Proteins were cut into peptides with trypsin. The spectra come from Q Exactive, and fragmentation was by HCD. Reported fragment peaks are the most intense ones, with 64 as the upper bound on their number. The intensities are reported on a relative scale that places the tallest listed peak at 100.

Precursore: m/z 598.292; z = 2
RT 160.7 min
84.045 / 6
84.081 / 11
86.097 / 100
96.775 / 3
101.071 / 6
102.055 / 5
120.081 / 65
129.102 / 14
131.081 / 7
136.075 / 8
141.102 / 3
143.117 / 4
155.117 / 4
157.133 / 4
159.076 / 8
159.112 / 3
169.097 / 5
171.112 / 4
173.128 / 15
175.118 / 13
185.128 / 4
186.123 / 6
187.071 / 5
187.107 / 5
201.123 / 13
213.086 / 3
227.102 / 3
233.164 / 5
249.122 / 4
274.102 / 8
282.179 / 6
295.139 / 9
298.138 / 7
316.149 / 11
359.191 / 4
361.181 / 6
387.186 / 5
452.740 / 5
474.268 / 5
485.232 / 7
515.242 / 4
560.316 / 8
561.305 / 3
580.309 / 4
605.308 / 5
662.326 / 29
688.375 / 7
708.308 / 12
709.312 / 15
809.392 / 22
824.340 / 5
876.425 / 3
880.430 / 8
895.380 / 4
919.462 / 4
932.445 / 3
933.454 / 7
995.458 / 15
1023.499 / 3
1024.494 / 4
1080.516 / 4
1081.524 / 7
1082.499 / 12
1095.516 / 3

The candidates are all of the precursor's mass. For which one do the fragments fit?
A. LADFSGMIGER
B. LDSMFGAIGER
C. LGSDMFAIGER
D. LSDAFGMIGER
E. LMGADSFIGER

D; LSDAFGMIGER. Matches among the b and y ions: 7 for A, 6 for B, 5 for C, 12 for D and 4 for E.

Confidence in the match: near certain, 99%
Fragment annotation:
mz,ion
84.045,immonium E-H2O
86.097,immonium L/I
102.055,immonium E
120.081,immonium F
143.117,internal-IG-CO
159.076,internal-DA-CO
171.112,internal-IG
173.128,a2
175.118,y1
187.071,internal-DA
201.123,b2
274.102,internal-SDA
298.138,b3-H2O
316.149,b3
359.191,a4
361.181,y3
387.186,b4
474.268,y4
605.308,y5
662.326,y6
809.392,y7
880.430,y8
995.458,y9
1082.499,y10